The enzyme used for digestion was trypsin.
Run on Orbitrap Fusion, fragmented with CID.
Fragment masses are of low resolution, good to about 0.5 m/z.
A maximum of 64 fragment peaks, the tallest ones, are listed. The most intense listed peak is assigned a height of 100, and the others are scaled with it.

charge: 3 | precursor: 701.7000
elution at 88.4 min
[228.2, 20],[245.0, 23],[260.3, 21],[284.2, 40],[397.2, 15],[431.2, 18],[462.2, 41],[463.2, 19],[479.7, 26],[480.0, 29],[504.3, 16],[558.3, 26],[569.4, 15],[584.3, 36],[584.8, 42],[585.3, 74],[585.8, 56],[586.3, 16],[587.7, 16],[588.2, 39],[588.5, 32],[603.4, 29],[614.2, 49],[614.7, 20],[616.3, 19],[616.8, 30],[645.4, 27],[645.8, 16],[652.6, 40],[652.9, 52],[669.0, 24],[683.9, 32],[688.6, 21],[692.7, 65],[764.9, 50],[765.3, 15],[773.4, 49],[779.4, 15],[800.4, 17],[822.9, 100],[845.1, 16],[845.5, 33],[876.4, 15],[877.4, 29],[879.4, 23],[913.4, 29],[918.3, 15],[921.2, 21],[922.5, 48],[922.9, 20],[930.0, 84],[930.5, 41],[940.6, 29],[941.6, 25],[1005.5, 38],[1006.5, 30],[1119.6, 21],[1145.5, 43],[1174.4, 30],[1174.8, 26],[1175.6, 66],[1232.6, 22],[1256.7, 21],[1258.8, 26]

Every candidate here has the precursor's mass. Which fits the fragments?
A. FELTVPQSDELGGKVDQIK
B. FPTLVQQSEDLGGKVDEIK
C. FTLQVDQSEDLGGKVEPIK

FPTLVQQSEDLGGKVDEIK, labeled B. Matched ions (b and y): 3 for A, 16 for B and 4 for C.

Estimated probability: 0.99
Assigned peaks: 260.3 = y2, 504.3 = y4, 603.4 = y5, 845.5 = y8, 480.0 = y9 2+, 645.4 = y12 2+, 773.4 = y14 2+, 822.9 = y15 2+, 879.4 = y16 2+, 930.0 = y17 2+, 652.9 = y18 3+, 245.0 = b2, 558.3 = b5, 1145.5 = b10, 1258.8 = b11, 800.4 = b15 2+, 922.5 = b17 2+, 921.2 = y17-H2O 2+